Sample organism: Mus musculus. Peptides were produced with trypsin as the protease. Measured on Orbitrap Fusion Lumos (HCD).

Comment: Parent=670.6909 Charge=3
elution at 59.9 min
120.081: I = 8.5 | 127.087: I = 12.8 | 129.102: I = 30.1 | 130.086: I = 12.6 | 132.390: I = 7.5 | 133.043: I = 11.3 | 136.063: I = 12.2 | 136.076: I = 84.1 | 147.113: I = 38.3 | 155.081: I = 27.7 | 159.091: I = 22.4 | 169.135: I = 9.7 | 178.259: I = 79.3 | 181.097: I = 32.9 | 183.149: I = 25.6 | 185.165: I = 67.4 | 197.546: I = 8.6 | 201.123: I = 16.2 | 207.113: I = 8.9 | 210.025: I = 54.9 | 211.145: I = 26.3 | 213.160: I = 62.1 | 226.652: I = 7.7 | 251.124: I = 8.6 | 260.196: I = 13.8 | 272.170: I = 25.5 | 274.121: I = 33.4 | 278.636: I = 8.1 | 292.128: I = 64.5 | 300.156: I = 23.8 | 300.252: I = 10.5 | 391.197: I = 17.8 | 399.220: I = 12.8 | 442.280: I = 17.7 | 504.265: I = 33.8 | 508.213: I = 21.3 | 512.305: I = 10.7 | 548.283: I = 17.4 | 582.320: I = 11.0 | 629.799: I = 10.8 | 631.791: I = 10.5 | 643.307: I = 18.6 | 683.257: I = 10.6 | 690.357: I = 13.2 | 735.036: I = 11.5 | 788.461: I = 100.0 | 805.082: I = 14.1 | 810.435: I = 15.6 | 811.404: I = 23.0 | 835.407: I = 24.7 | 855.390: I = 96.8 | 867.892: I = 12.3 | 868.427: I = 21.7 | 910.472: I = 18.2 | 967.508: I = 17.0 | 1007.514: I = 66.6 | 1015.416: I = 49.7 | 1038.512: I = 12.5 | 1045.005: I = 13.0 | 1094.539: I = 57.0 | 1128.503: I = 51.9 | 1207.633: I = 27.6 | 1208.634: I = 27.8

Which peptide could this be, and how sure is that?
YQVIEGIISPVNDSYGKK
Match probability: 99%
Other possibilities: -

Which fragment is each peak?
147.11,y1
582.32,y5
811.40,y7
910.47,y8
1007.51,y9
504.27,y9 2+
1094.54,y10
1207.63,y11
810.44,y15 2+
292.13,b2
391.20,b3
690.36,b6
129.10,y1-H2O
130.09,y1-NH3
274.12,b2-H2O
300.16,int(IEG)
399.22,int(VIEG)
136.08,Y immonium
1208.63,y11 iso1